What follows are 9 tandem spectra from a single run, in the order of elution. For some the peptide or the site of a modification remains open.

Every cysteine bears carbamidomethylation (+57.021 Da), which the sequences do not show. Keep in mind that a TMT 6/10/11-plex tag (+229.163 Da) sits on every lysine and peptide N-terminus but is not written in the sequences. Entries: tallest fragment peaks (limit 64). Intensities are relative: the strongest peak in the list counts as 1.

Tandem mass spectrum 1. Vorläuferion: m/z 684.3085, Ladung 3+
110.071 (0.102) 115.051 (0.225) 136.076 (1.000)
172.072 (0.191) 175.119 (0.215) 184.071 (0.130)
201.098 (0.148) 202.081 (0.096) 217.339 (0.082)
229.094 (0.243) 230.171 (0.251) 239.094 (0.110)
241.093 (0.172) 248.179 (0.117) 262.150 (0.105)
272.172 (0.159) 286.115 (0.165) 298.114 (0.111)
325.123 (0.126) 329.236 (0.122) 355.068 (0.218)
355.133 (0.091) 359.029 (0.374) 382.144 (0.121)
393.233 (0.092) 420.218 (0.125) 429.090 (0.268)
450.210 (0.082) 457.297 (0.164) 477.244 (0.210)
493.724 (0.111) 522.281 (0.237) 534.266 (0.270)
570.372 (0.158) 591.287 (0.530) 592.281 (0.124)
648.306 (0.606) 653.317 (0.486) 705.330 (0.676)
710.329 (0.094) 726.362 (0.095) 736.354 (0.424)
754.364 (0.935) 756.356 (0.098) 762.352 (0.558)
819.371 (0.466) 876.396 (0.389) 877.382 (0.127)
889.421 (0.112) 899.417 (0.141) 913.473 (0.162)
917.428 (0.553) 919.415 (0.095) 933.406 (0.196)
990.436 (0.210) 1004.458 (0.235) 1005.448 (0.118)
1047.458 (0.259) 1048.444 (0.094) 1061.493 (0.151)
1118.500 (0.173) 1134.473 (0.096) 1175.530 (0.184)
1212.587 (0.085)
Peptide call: YEMTYSGGGGGGGGGGGGTSR
Assignment confidence: 99%
Other possibilities: none in contention
Molecular formula: C80[13C]4H128N25[15N]O32S
Theoretical neutral mass: 2049.9013 Da
Matched intensity: 72%
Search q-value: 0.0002
Observed mass: 2049.904 Da
Peak annotations: 115.051 [GG internal], 136.076 [imm Y], 172.072 [GGG internal], 175.119 [y1], 184.071 [SGG-H2O internal], 202.081 [SGG internal], 229.094 [GGGG internal], 230.171 [whole tag], 262.150 [y2], 393.233 [b1], 420.218 [y4], 477.244 [y5], 522.281 [b2], 534.266 [y6], 591.287 [y7], 648.306 [y8], 653.317 [b3], 705.330 [y9], 736.354 [b4-H2O], 754.364 [b4], 762.352 [y10], 819.371 [y11], 876.396 [y12], 899.417 [b5-H2O], 917.428 [b5], 933.406 [y13], 990.436 [y14], 1004.458 [b6], 1047.458 [y15], 1061.493 [b7], 1118.500 [b8], 1134.473 [y16], 1175.530 [b9]

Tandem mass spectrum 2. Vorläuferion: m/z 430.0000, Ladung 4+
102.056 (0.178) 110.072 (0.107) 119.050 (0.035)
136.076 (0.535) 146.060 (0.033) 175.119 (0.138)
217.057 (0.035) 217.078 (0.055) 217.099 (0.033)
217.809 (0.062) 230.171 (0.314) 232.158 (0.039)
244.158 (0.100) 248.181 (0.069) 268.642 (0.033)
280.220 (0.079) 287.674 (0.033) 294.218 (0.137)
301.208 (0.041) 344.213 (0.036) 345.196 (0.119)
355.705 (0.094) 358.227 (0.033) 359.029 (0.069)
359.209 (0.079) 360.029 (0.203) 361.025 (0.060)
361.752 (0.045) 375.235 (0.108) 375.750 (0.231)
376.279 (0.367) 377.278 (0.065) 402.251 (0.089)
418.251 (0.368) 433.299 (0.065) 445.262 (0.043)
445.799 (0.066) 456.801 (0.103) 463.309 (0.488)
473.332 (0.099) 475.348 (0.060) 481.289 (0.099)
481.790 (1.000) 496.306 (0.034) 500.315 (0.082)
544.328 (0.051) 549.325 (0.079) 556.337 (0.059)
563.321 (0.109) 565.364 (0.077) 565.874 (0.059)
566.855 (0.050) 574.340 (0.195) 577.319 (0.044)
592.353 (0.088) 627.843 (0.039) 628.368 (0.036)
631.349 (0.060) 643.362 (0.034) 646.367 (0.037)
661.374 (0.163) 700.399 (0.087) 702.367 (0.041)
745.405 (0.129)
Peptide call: KYPDYESK
Assignment confidence: 99%
Other possibilities: none in contention
Molecular formula: C71[13C]12H128N13[15N]3O22
Theoretical neutral mass: 1715.9703 Da
Matched intensity: 49%
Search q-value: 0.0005
Observed mass: 1715.971 Da
Peak annotations: 102.056 [imm E], 136.076 [imm Y], 230.171 [whole tag], 232.158 [y2^2], 287.674 [y3-H2O^2], 294.218 [b1^2], 375.750 [b2^2], 376.279 [y1], 463.309 [y2], 481.790 [b4^2], 563.321 [b5^2], 574.340 [y3-H2O], 592.353 [y3], 627.843 [b6^2]

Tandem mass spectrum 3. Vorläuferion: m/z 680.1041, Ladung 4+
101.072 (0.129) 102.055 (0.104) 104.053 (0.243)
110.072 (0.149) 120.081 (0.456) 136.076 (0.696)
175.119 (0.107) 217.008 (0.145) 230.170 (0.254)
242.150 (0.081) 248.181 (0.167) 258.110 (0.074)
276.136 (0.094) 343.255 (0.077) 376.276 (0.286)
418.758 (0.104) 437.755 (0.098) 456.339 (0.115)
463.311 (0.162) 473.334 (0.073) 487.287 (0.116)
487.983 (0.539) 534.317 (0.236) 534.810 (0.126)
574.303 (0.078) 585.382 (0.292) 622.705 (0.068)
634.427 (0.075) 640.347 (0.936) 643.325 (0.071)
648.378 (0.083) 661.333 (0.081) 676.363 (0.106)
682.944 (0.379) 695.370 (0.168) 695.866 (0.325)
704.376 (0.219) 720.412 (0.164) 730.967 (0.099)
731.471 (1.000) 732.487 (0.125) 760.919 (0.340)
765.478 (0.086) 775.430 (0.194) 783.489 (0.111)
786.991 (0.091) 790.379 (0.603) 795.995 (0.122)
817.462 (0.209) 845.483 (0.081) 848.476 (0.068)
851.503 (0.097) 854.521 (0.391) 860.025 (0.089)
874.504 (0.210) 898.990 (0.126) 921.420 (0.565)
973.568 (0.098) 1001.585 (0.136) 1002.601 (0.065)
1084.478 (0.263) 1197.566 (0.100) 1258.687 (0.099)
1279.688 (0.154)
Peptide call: GGETSEMYLIQPDTSSKPYR
Assignment confidence: 90%
Other possibilities: none in contention
Molecular formula: C113[13C]8H191N27[15N]2O39S
Theoretical neutral mass: 2716.3784 Da
Matched intensity: 44%
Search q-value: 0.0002
Observed mass: 2716.387 Da
Peak annotations: 101.072 [imm Q], 102.055 [imm E], 104.053 [imm M], 136.076 [imm Y], 175.119 [y1], 230.170 [whole tag], 242.150 [IQ internal], 574.303 [b4], 640.347 [y9^2], 643.325 [b5-H2O], 661.333 [b5], 695.370 [y10-H2O^2], 695.866 [y10-NH3^2], 704.376 [y10^2], 760.919 [y11^2], 790.379 [b6], 817.462 [y12^2], 898.990 [y13^2], 921.420 [b7], 1084.478 [b8], 1197.566 [b9], 1279.688 [y9]
Probably co-isolated: ILEPTAFQEPPPKPSRPK [z=4] - 376.276 [y1], 456.339 [b2], 585.382 [b3], 854.521 [b6], 1001.585 [b7], 1258.687 [b9]

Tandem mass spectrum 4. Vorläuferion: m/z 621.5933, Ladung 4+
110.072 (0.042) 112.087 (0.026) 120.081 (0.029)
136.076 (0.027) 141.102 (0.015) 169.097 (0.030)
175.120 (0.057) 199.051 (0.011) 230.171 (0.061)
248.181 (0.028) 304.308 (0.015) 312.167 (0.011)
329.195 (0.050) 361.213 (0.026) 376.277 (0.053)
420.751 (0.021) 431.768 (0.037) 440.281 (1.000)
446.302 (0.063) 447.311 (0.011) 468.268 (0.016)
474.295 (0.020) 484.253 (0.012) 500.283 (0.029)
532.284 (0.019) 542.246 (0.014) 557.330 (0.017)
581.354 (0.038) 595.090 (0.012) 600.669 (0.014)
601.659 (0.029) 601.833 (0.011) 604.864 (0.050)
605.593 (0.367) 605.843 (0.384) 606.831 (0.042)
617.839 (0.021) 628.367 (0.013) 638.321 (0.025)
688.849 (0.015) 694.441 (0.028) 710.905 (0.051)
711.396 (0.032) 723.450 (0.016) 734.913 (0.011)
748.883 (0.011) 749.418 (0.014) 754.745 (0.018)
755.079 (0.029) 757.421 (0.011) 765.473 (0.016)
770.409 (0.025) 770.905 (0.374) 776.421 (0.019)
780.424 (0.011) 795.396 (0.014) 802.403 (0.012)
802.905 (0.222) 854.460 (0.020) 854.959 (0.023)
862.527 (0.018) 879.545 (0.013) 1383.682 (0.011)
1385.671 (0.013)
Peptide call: MIM[Oxidation]ATNRPDTLDPALLRPGR
Assignment confidence: 90%
Other possibilities: none in contention
Molecular formula: C103[13C]4H184N31[15N]O31S2
Theoretical neutral mass: 2482.3351 Da
Matched intensity: 73%
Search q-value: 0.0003
Observed mass: 2482.344 Da
Peak annotations: 112.087 [imm R-NH3], 141.102 [PA-CO internal], 169.097 [PA internal], 175.120 [y1], 230.171 [whole tag], 312.167 [y3-NH3], 329.195 [y3], 361.213 [b1], 431.768 [y8-NH3^2], 440.281 [y8^2], 446.302 [a2], 468.268 [y4-NH3], 474.295 [b2], 532.284 [b7^2], 542.246 [PDTLD internal], 557.330 [b3-CH4SO], 581.354 [y5-NH3], 604.864 [y11^2], 605.593 [prec-CH4SO^4], 605.843 [prec-CH4SO^4 iso1], 628.367 [b4-CH4SO], 638.321 [b9^2], 688.849 [b10^2], 694.441 [y6-NH3], 710.905 [y13^2], 765.473 [y7-NH3], 770.409 [b19^3], 780.424 [y14-NH3^2], 802.905 [b12^2], 862.527 [y8-NH3], 879.545 [y8]

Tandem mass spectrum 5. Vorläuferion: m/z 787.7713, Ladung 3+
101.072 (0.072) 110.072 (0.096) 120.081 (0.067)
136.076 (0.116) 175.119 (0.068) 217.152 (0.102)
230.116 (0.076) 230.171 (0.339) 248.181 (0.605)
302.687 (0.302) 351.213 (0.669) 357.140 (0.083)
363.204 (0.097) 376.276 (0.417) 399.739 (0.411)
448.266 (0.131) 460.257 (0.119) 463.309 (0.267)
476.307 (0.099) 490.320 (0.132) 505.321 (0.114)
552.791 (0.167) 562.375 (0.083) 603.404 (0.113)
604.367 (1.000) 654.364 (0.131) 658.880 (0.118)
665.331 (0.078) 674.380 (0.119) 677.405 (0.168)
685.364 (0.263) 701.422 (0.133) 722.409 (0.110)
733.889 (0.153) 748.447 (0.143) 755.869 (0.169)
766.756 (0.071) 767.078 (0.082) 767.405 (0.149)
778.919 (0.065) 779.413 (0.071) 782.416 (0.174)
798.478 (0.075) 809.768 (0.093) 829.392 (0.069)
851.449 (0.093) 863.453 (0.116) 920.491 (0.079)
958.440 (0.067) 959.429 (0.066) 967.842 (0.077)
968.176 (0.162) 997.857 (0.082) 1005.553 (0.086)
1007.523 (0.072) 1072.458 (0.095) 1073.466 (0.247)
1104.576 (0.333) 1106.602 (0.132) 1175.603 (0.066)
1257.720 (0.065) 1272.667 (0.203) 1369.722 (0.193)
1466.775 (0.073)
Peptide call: VFQPPPPPPAPSGDAATEK
Assignment confidence: 99%
Other possibilities: none in contention
Molecular formula: C103[13C]8H171N23[15N]2O31
Theoretical neutral mass: 2360.2782 Da
Matched intensity: 45%
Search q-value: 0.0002
Observed mass: 2360.292 Da
Peak annotations: 101.072 [imm Q], 120.081 [imm F], 230.171 [whole tag], 357.140 [PSGD internal], 363.204 [PPPA internal], 376.276 [y1], 460.257 [PPPPA internal], 476.307 [b2], 505.321 [y2], 552.791 [y9^2], 604.367 [b3], 677.405 [y4], 685.364 [y12^2], 701.422 [b4], 733.889 [y13^2], 748.447 [y5], 782.416 [y14^2], 798.478 [b5], 920.491 [y7], 1007.523 [y8], 1104.576 [y9], 1175.603 [y10], 1257.720 [b10], 1272.667 [y11], 1369.722 [y12], 1466.775 [y13]

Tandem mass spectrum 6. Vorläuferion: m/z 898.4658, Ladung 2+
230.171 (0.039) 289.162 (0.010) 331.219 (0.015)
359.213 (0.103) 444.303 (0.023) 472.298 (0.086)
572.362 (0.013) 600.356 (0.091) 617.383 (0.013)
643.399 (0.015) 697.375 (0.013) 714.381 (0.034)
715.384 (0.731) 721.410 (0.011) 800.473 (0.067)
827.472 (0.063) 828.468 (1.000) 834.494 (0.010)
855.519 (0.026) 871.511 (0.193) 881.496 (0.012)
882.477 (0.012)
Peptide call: GASYLLMGQVEENR
Assignment confidence: 60%
Other possibilities: none in contention
Observed mass: 1794.917 Da
Peak annotations: 230.171 [whole tag], 289.162 [y2], 721.410 [b5], 834.494 [b6]

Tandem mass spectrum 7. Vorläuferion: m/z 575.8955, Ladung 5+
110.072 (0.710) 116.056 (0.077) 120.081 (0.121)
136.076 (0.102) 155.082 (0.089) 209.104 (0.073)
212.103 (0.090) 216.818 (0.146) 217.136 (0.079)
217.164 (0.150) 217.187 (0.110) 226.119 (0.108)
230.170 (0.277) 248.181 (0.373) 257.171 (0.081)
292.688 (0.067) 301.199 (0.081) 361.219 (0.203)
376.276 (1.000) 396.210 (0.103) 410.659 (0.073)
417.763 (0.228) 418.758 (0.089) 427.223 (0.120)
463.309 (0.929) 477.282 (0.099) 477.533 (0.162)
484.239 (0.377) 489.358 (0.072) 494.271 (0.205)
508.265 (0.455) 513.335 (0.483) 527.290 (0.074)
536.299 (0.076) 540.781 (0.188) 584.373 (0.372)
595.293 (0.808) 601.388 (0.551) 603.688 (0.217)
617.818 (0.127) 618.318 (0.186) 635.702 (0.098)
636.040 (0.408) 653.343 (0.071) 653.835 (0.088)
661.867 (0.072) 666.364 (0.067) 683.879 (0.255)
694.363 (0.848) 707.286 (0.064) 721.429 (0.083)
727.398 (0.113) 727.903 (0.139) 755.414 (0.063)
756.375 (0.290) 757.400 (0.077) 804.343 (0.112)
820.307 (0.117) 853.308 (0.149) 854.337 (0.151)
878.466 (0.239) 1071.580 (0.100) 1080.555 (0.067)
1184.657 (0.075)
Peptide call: SYDVPPPPMEPDHPFYSNISK
Assignment confidence: 90%
Other possibilities: none in contention
Molecular formula: C127[13C]8H197N27[15N]2O38S
Theoretical neutral mass: 2874.4304 Da
Matched intensity: 37%
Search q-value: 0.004
Observed mass: 2874.441 Da
Peak annotations: 110.072 [imm H], 120.081 [imm F], 136.076 [imm Y], 230.170 [whole tag], 376.276 [y1], 463.309 [y2], 595.293 [b3], 666.364 [a4], 694.363 [b4], 707.286 [PMEPDH internal], 1184.657 [y8]

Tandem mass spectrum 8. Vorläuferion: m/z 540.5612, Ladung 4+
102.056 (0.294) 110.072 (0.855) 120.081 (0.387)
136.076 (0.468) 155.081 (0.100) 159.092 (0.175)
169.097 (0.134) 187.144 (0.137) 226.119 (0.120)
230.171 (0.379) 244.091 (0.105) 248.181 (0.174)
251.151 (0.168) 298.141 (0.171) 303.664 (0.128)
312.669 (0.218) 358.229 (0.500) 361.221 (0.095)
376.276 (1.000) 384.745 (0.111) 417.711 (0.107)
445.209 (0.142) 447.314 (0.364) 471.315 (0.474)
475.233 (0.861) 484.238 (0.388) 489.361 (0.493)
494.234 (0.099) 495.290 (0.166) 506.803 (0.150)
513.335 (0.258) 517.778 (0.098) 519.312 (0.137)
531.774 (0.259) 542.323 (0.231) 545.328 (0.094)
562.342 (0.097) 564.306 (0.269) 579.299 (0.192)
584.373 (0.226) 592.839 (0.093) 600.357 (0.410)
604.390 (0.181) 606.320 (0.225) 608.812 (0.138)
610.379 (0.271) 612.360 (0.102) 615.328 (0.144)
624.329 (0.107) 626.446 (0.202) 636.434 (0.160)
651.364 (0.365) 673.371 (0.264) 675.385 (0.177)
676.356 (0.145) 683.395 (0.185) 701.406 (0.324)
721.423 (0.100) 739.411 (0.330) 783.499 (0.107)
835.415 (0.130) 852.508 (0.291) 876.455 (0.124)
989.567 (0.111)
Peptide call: QLETIDQLHLEYAK
Assignment confidence: 99%
Other possibilities: none in contention
Molecular formula: C92[13C]8H161N21[15N]2O29
Theoretical neutral mass: 2158.2040 Da
Matched intensity: 42%
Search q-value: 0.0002
Observed mass: 2158.216 Da
Peak annotations: 102.056 [imm E], 110.072 [imm H], 136.076 [imm Y], 230.171 [whole tag], 358.229 [b1], 376.276 [y1], 447.314 [y2], 471.315 [b2], 494.234 [DQLH internal], 495.290 [y6^2], 600.357 [b3], 610.379 [y3], 673.371 [y9^2], 683.395 [b4-H2O], 701.406 [b4], 852.508 [y5], 989.567 [y6]

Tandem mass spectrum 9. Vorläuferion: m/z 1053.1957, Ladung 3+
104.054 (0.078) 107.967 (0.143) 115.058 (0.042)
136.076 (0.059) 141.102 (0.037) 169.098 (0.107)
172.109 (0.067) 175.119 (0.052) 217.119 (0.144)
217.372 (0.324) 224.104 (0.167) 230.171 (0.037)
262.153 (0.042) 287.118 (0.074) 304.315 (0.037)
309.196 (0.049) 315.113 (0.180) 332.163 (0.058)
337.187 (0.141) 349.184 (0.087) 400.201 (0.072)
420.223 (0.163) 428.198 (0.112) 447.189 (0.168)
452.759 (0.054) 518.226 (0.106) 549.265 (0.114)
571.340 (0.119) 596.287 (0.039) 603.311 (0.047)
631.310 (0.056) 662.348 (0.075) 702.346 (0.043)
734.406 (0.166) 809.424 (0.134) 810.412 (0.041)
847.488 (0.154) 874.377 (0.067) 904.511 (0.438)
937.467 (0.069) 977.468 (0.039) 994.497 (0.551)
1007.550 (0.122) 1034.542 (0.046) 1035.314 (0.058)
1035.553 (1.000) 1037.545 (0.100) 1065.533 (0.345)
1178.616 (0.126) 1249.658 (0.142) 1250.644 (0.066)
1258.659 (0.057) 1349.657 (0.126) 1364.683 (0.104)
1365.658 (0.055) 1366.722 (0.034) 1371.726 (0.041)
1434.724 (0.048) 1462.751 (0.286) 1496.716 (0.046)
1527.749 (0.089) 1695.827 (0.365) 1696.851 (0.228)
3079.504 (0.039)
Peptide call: GQGVYLGMPGCLPAYDALAGQFIEASSR
Assignment confidence: 99%
Other possibilities: none in contention
Molecular formula: C137[13C]4H218N35[15N]O42S2
Theoretical neutral mass: 3156.5575 Da
Matched intensity: 72%
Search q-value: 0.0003
Observed mass: 3156.565 Da
Peak annotations: 104.054 [imm M], 136.076 [imm Y], 141.102 [PA-CO internal], 169.098 [PA internal], 175.119 [y1], 230.171 [whole tag], 262.153 [y2], 315.113 [PGC internal], 332.163 [PAY internal], 349.184 [y3], 420.223 [y4], 428.198 [PGCL internal], 447.189 [PAYD internal], 518.226 [PAYDA internal], 549.265 [y5], 571.340 [b4], 596.287 [PGCLPA internal], 631.310 [PAYDAL internal], 662.348 [y6], 734.406 [b5], 809.424 [y7], 847.488 [b6], 904.511 [b7], 937.467 [y8], 977.468 [y9-NH3], 994.497 [y9], 1007.550 [a8], 1035.553 [b8], 1065.533 [y10], 1178.616 [y11], 1249.658 [y12], 1349.657 [b11], 1364.683 [y13], 1462.751 [b12], 1527.749 [y14], 1695.827 [y16]

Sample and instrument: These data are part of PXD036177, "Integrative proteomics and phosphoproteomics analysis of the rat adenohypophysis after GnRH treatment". Sampled organism(s): Rattus norvegicus. Sample conditions: material: adenohypophysis; multiplexed conditions: negative control and GnRH (gonadorelin) treated. The protein sample was treated with trypsin for digestion. Data were collected with HCD fragmentation on Q Exactive HF.